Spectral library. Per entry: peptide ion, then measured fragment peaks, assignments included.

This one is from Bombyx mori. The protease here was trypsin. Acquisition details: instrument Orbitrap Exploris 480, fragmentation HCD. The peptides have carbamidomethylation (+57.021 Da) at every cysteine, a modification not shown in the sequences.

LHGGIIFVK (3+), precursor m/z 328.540
110.07 280 Imm-H
112.11 29
114.09 33
115.02 153
120.08 834 Imm-F
125.11 24
127.09 30
128.11 39
129.10 703 y1-18
130.07 19
130.09 515 y1-17
133.09 23
136.08 166
138.07 21
143.02 30
143.12 95 GI-28 internal
146.06 21
147.11 999 y1
153.10 23
155.12 78
158.09 25
160.04 181
166.06 95
167.00 172
169.01 33
169.13 26
171.11 29 GI internal
173.13 33
174.99 27
175.12 90
183.15 38
185.17 63
187.14 298
195.09 52 HG internal
197.13 71 y3^2
197.17 24
209.14 23
213.09 28
213.16 26
215.14 38
219.15 474 FV-28 internal
223.16 64 a2
225.65 212
227.18 46 II internal
228.14 28 GGI internal
228.17 72 y2-18
233.17 87 IF-28 internal
234.10 20
234.12 146
237.14 67
242.19 21
243.15 42
244.17 79
246.18 430 y2
247.14 88 FV internal
251.15 483 b2
252.11 93 HGG internal
253.67 37 y4^2
260.20 21
261.16 109 IF internal
267.15 54
269.13 26
270.11 23
270.18 26
271.15 33
276.02 152
280.10 98
282.19 20
294.03 34
294.18 87
300.16 27
308.17 96 b3
314.20 53
319.21 28
320.17 22
330.16 32
337.20 151 a4
338.18 46
347.18 71 b4-18
357.25 24
365.19 619 b4
382.22 101
383.24 44
384.25 45
393.19 22
393.25 556 y3
413.26 28
415.25 69
433.26 42
441.25 82
443.24 45
450.28 360 a5
460.27 43 b5-18
474.33 38
478.28 584 b5
506.33 86 y4
559.33 42
583.36 21
584.36 53
591.36 39 b6
Confidence: 0.99

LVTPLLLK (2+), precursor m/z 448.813
102.06 89
104.05 65
107.05 36
110.07 68
116.07 28
120.08 286
128.11 73
129.10 215 y1-18
130.07 24
130.09 145 y1-17
136.08 107
141.10 28
143.12 185
147.11 249 y1
151.05 194
158.09 36
159.09 42
162.09 37
169.13 22
171.11 62
173.13 28
175.12 163
181.10 25
183.15 168
185.17 999 a2
187.14 25
191.05 37
199.11 115
199.18 57
201.12 47
207.11 49
209.06 49
211.14 185
213.16 311 b2
215.11 104
215.14 25
227.07 32
227.10 90
227.18 54
231.11 113
233.17 24
235.11 23
249.12 68
256.20 105
257.09 113
259.11 24
260.20 129 y2
278.15 30
284.17 41
285.13 21
292.21 98 y5^2
294.18 45 TPL-18 internal
305.16 26
312.19 189 TPL internal
314.21 29 b3
319.17 22
322.19 74
324.23 199 PLL internal
342.09 94
342.74 22 y6^2
362.19 35
373.28 148 y3
383.27 37 y7-18^2
397.28 61
401.29 45
407.27 44
409.32 28
425.28 206 TPLL internal
435.27 26
437.31 60 PLLL internal
456.30 45
485.25 29
486.37 59 y4
492.29 122
501.21 23
505.16 67
506.34 23 b5-18
510.37 30
514.37 60
520.35 44
538.36 69
569.38 23
570.38 36
583.42 288 y5
603.33 33
613.44 23
614.29 34
619.42 36 b6-18
621.34 92
640.44 50
641.37 73
666.46 50 y6-18
669.45 46
684.47 469 y6
687.29 142
694.46 38
727.37 32
765.53 35 y7-18
783.54 90 y7
800.37 68
Confidence: 0.85
Close rivals: LVTPILLK, probability 0.15

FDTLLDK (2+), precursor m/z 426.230
101.11 26 Imm-K
102.06 44
104.05 34
110.07 31
110.10 40
120.08 999 Imm-F
127.12 22
128.11 491
129.10 267 y1-18
130.07 122
130.09 274 y1-17
132.08 36
136.08 48
141.07 33
146.06 47
147.11 415 y1
155.08 32
155.12 52
159.08 29
159.09 14
159.11 46
169.13 14
170.06 20
173.13 25
175.12 41
185.09 22
187.07 28
187.11 40
187.14 57
191.12 49
195.08 23
197.13 18
199.11 18
201.12 27
203.10 23
211.14 90
213.09 54
213.14 17
215.14 74
216.14 14
217.10 64
218.15 22
220.07 22
226.12 26
227.10 47
231.10 33
235.11 112 a2
244.13 23 y2-18
259.15 73
260.20 51
261.15 15
262.14 337 y2
263.10 57 b2
268.17 21
274.12 23
284.16 18
294.18 52
297.23 15
305.16 19
308.20 36
312.16 89 DTL-18 internal
325.22 25
330.17 39 DTL internal
348.19 16
359.16 16
371.23 15
374.17 14
375.23 111 y3
377.17 162
410.31 32
414.27 113
417.78 107
421.28 72
438.31 75
443.25 16 DTLL internal
476.24 19
477.24 28 b4
479.30 15
484.08 17
488.31 42 y4
516.11 40
520.28 43
521.28 59
540.28 16
563.27 45
564.27 76
564.39 19
565.35 28
575.36 72
589.36 98 y5
592.38 76
620.35 18
654.33 15
664.41 18
686.37 43 y6-18
694.31 15
695.32 45
697.46 43
704.38 126 y6
721.39 22
Confidence: 0.99

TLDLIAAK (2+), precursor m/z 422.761
101.07 109
102.06 14
110.07 36
115.09 13 AA-28 internal
120.08 120
128.11 20
129.10 167 y1-18
130.09 92 y1-17
135.05 17
136.08 239
142.12 30
143.08 10 AA internal
143.12 77
144.08 17
147.11 191 y1
157.13 12 IA-28 internal
158.09 10
159.09 15
162.09 10
169.13 37
171.11 11
171.15 16
173.13 41
175.12 51
178.09 16
183.11 12
183.15 25
185.13 24 IA internal
185.16 11
187.14 999 a2
197.13 20 b2-18
199.15 10
199.18 51 LI-28 internal
200.14 25 y2-18
201.12 103 y2-17
204.14 12
207.11 61
211.14 14
215.14 96 b2
218.15 120 y2
227.18 26 LI internal
229.12 139 LD internal
233.13 10
235.11 12
249.16 34
256.17 13 IAA internal
260.20 17
277.16 12
289.19 199 y3
298.21 16 LIA internal
300.16 15
310.18 11
326.21 11
330.17 47 b3
331.20 35
332.20 21
342.20 150 LDL internal
348.68 20
371.19 32
402.27 80 y4
413.24 100 DLIA internal
420.23 14
436.23 21
456.28 13
484.28 25
515.26 10
515.36 72 y5
516.37 16
567.30 14
572.36 10
573.38 14
599.29 49
616.34 23
617.34 36
618.33 17
630.38 336 y6
635.30 10
643.39 21
644.40 13
645.41 19
672.44 10
696.35 28
730.39 28
731.45 16
743.47 46 y7
Confidence: 0.99

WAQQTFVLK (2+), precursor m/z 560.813
120.08 201 Imm-F
129.10 174 y1-18
130.07 284
130.09 168 y1-17
132.08 190
136.08 149
143.12 38
147.11 310 y1
152.08 40
158.10 161
159.08 39
159.09 999 Imm-W
170.06 486
173.13 50
175.12 140
183.15 38
185.11 66
185.17 25
187.09 36
199.18 29
200.10 30 AQ internal
201.12 37
211.15 44
213.10 157
216.10 56
228.13 25
230.13 283 a2
234.12 24
239.11 25
240.10 46
241.10 197
242.19 28 y2-18
247.14 234 FV internal
249.12 38 TF internal
257.12 46 QQ internal
258.12 129 b2
260.20 229 y2
275.14 199
299.14 27
310.18 75
323.14 29
328.16 35 AQQ internal
341.15 66
348.19 61 TFV internal
352.13 36
358.12 24
359.27 113 y3
369.16 67 b3-17
377.19 42
386.18 48 b3
409.22 24
423.25 93 y7-18^2
423.74 23 y7-17^2
431.23 26
459.23 30
470.21 38
476.25 38 QTFV internal
487.23 30
488.22 75
497.22 30 b4-17
505.24 26 QQTF internal
506.33 105 y4
514.27 45
520.78 39
522.31 31
530.27 23
542.28 30
552.30 62 prec-17^2
558.27 30
576.28 33
586.30 47
587.29 64
598.27 45 b5-17
602.33 34
607.38 168 y5
615.32 24
619.36 366
657.33 27
675.36 25
699.40 25
700.39 26
717.44 49 y6-18
718.42 86 y6-17
727.32 24
735.44 169 y6
745.33 38 b6-17
766.43 281
778.39 88
793.43 56
811.44 35
844.40 41 b7-17
845.49 75 y7-18
846.47 198 y7-17
863.50 222 y7
906.51 31
917.51 46 y8-17
929.49 371
934.32 32
934.54 382 y8
939.48 115
Confidence: 0.99

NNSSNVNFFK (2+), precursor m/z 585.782
129.07 45
129.10 576 y1-18
130.09 288 y1-17
136.08 329
141.10 55
142.06 66
143.12 51
147.11 549 y1
151.05 134
157.13 84
158.09 159
159.09 73
167.05 96
169.13 61
170.06 56
171.11 52
173.13 43
175.09 43
175.12 999
183.15 80
184.07 362
185.13 111
185.17 59
186.13 44
187.11 46
195.04 193
195.08 66
197.13 52
199.18 43
201.10 60 a2
201.13 59
202.08 93
204.14 51
211.11 44
211.15 44
212.07 314 b2-17
214.12 70
214.16 155
223.11 86
227.18 57
228.13 243
229.09 335 b2
244.10 47
246.18 52
248.16 112
254.08 44
257.14 86
260.20 75
271.11 56
271.18 152
281.09 54
282.07 86
283.14 59
285.14 219
288.21 54
294.18 261 y2
299.10 116
299.17 424
314.17 58
316.13 62 b3
326.17 78
340.26 49
341.11 47
342.21 306
361.19 44
366.19 97
384.21 89
384.27 71
401.18 48
409.19 50
412.26 76
441.25 185 y3
455.25 45
470.28 50
485.21 47
538.27 59 y4-17
552.32 56
553.76 48
555.29 296 y4
562.27 56
568.28 53
568.36 83
569.27 109
569.37 155
649.31 49
654.36 161 y5
715.35 71
751.39 44
768.41 184 y6
769.40 72
787.40 43
855.44 272 y7
861.40 52
929.45 63
942.47 308 y8
952.46 43
1039.51 47
1049.49 60
1066.49 72
1067.51 59
Confidence: 0.99